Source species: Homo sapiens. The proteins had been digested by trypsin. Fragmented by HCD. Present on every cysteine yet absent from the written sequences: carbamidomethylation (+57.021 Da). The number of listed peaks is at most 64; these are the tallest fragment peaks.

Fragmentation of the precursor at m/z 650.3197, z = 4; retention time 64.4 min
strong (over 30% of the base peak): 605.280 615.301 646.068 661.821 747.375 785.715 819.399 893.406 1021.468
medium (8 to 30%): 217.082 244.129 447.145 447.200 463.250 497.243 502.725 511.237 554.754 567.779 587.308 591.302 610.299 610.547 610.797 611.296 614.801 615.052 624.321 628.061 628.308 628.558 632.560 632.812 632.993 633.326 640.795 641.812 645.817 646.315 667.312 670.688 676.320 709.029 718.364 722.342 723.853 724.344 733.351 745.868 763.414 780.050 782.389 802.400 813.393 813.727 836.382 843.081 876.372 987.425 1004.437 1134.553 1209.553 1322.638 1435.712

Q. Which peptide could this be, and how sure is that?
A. AATDDDLHRINELIQGNMQRCK, probability 99%

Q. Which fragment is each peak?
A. 217.082 is internal TD, 244.129 is b3, 447.200 is y7²⁺, 463.250 is y3, 502.725 is y8-NH3²⁺, 511.237 is y8²⁺, 567.779 is y9²⁺, 587.308 is y14³⁺, 591.302 is y4, 614.801 is y20⁴⁺, 615.052 is y20⁴⁺ 13C, 615.301 is y20⁴⁺ 13C2, 624.321 is y10²⁺, 632.560 is y21⁴⁺, 632.812 is y21⁴⁺ 13C, 632.993 is y15³⁺, 645.817 is precursor-H2O⁴⁺, 646.068 is precursor-NH3⁴⁺, 646.315 is precursor-NH3⁴⁺ 13C, 667.312 is b12-H2O²⁺, 670.688 is y16³⁺, 676.320 is b12²⁺, 709.029 is y17³⁺, 722.342 is y5, 723.853 is b13-H2O²⁺, 724.344 is b13-NH3²⁺, 745.868 is y12²⁺, 747.375 is y18³⁺, 785.715 is y19³⁺, 802.400 is y13²⁺, 819.399 is y20³⁺, 836.382 is y6, 843.081 is y21³⁺, 876.372 is y7-NH3, 893.406 is y7, 1004.437 is y8-NH3, 1021.468 is y8, 1134.553 is y9